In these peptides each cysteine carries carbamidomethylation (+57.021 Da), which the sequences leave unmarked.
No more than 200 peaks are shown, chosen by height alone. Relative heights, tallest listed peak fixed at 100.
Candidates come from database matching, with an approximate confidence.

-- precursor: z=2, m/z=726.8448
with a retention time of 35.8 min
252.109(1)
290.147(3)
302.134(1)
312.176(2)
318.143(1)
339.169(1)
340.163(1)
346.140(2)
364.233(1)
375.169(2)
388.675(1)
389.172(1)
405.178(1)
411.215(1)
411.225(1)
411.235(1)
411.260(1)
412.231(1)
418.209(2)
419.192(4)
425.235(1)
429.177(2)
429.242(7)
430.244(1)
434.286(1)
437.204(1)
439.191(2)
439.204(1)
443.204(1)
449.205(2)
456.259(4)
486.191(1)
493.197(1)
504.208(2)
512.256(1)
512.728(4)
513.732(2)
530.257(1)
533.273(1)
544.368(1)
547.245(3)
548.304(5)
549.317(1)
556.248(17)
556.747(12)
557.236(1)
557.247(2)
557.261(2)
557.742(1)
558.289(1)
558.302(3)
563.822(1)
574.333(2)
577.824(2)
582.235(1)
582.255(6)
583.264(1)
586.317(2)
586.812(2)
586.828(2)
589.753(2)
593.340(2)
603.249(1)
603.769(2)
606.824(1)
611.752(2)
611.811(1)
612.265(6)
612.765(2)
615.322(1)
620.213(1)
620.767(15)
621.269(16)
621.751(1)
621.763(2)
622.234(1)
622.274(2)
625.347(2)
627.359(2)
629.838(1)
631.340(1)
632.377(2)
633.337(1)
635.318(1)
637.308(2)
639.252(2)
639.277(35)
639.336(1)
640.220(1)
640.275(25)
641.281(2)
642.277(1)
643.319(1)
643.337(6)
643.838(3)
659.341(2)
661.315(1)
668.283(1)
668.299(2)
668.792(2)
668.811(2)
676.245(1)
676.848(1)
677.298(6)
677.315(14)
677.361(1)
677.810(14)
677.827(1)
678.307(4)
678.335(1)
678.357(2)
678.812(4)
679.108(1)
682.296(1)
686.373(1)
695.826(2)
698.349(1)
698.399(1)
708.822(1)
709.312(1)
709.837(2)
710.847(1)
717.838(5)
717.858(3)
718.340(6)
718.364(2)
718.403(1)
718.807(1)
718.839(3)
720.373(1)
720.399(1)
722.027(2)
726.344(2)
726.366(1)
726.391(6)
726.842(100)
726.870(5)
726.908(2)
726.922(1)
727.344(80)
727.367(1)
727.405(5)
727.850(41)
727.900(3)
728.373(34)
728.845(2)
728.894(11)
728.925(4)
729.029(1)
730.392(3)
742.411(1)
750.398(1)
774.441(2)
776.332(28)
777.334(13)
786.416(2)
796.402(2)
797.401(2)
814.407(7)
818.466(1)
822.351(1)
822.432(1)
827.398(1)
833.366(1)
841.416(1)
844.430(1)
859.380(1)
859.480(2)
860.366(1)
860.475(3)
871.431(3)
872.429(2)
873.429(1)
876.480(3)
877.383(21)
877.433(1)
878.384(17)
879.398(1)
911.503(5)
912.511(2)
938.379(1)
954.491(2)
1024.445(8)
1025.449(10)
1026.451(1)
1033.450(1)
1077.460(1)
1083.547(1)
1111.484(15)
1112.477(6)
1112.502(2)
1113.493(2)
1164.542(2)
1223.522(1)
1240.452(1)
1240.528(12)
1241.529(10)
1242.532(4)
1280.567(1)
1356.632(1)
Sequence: VLESFTHGYEDR
Match confidence: very high
Other contenders: n/a
Elemental formula: C64H93N17O22; Calculated mass: 1451.6681 Da; Precursor mass error: +4.8 ppm; Cleavages seen: 10 of 11; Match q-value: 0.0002
Ion assignments: 726.842: precursor(2+) | 639.277: y5 | 776.332: y6 | 640.275: y5 iso1 | 877.383: y7 | 556.248: y9(2+) | 878.384: y7 iso1 | 621.269: y5-18 | 620.767: y10(2+) | 1111.484: y9 | 677.315: y11(2+) | 777.334: y6 iso1 | 1240.528: y10 | 556.747: y9(2+) iso1 | 1241.529: y10 iso1 | 1025.449: y8 iso1 | 1024.445: y8 | 429.242: b4 | 814.407: b7 | 582.255: y4 | 612.265: y10-17(2+) | 718.340: precursor-17(2+) | 717.838: precursor-18(2+) | 419.192: y3 | 1242.532: y10 iso2 | 512.728: y8(2+) | 547.245: y9-18(2+) | 290.147: y2 | 871.431: b8 | 558.302: b5-18 | 439.191: y7(2+) | 872.429: b8 iso1 | 641.281: y5 iso2 | 796.402: b7-18 | 504.208: y8-17(2+) | 786.416: a7 | 659.341: b6-18 | 612.765: y10-17(2+) iso1 | 668.299: y11-18(2+) | 611.752: y10-18(2+) | 557.247: y9(2+) iso2 | 668.792: y11-17(2+) | 859.380: y7-18 | 583.264: y4 iso1 | 677.361: b6 | 1223.522: y10-17 | 411.225: b4-18 | 388.675: y6(2+) | 389.172: y6(2+) iso1 | 430.244: b4 iso1 | 443.204: internal-FTHG | 860.366: y7-17 | 1026.451: y8 iso2 | 873.429: b8 iso2

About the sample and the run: The sample under study is from Adineta vaga. Proteolytic enzyme: trypsin. Analysis was carried out on timsTOF Pro.